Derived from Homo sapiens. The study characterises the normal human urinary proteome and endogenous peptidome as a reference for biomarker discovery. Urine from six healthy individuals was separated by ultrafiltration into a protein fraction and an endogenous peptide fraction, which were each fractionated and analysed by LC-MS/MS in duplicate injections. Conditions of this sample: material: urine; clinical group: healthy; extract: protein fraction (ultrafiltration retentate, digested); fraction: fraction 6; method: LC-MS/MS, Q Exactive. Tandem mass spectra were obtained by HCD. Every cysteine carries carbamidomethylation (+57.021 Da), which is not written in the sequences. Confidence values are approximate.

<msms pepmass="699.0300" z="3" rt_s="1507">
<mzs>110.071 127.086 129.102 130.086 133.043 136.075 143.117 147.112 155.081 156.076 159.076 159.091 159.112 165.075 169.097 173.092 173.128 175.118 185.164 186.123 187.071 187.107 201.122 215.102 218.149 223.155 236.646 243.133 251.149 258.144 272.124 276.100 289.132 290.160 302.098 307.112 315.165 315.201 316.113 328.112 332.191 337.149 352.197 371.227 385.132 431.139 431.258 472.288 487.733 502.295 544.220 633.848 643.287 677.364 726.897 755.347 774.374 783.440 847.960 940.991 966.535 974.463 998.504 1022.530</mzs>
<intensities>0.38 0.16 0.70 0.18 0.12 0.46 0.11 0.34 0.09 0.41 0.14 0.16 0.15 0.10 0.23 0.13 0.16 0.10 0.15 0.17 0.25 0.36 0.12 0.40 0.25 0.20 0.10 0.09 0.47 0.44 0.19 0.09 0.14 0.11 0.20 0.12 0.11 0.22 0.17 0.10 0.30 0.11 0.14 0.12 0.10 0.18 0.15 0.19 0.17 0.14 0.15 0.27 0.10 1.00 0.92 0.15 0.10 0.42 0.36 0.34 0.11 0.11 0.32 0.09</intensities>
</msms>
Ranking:
- VDGEELVSGRSPGPNVAVNAK, 99%
Mods: none; Chemical formula: C88H147N27O32; Intensity explained: 57%; Bonds covered: 14 of 20
Peak identities:
147.112 → y1
218.149 → y2
332.191 → y3
431.258 → y4
502.295 → y5
966.535 → y10
633.848 → y13++
677.364 → y14++
726.897 → y15++
783.440 → y16++
847.960 → y17++
940.991 → y19++
998.504 → y20++
215.102 → b2
272.124 → b3
643.287 → b6
129.102 → y1-H2O
130.086 → y1-NH3
201.122 → y2-NH3
315.165 → y3-NH3
187.107 → a2
127.086 → PG-CO internal
155.081 → PG internal
159.076 → GE-CO internal
187.071 → GE internal
243.133 → EL internal
302.098 → DGE internal
316.113 → GEE internal
431.139 → DGEE internal